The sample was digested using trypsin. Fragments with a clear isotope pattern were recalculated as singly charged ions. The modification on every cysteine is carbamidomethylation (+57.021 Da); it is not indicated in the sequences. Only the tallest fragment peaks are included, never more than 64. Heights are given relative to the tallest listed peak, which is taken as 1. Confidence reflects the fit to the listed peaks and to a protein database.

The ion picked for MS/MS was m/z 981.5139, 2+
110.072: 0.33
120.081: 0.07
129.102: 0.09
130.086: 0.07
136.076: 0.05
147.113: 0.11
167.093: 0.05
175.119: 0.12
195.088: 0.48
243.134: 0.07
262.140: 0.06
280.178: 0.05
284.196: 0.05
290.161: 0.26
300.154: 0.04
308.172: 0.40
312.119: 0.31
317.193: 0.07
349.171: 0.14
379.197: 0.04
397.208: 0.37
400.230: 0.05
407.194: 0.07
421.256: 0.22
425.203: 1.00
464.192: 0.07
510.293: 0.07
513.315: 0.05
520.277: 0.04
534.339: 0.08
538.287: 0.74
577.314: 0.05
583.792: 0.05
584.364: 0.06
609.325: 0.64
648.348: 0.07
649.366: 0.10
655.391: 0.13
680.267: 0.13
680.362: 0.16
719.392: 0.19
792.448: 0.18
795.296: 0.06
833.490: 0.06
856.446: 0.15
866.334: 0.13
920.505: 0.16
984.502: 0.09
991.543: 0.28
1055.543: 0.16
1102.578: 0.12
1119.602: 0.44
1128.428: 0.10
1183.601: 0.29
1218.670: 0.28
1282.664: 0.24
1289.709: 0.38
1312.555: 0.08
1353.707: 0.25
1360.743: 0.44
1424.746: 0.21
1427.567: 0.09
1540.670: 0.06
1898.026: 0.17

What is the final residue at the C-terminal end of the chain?
It is arginine (R).

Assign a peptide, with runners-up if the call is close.
[Gln->pyro-Glu]-QAELLAAVQAQHAALM[Oxidation]AAR
Probability: 99%

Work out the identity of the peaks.
110.072 is imm(H), 175.119 is y1+, 243.134 is int(EL), 312.119 is b3+, 317.193 is y3+, 397.208 is a4+, 400.230 is y4-CH4SO+, 407.194 is b4-H2O+, 425.203 is b4+, 510.293 is a5+, 513.315 is y5-CH4SO+, 520.277 is b5-H2O+, 538.287 is b5+, 577.314 is y5+, 583.792 is y11-NH3++, 609.325 is b6+, 648.348 is y6+, 655.391 is y7-CH4SO+, 680.362 is b7+, 719.392 is y7+, 792.448 is y8-CH4SO+, 856.446 is y8+, 920.505 is y9-CH4SO+, 984.502 is y9+, 991.543 is y10-CH4SO+, 1055.543 is y10+, 1119.602 is y11-CH4SO+, 1183.601 is y11+, 1218.670 is y12-CH4SO+, 1282.664 is y12+, 1289.709 is y13-CH4SO+, 1353.707 is y13+, 1360.743 is y14-CH4SO+, 1424.746 is y14+

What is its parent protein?
Programmed cell death 6-interacting protein (LOC118270106, A0A9R0D651, Spodoptera frugiperda), residues 622 to 640; the same sequence is also encoded elsewhere (other genes: 1).

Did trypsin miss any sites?
None were missed.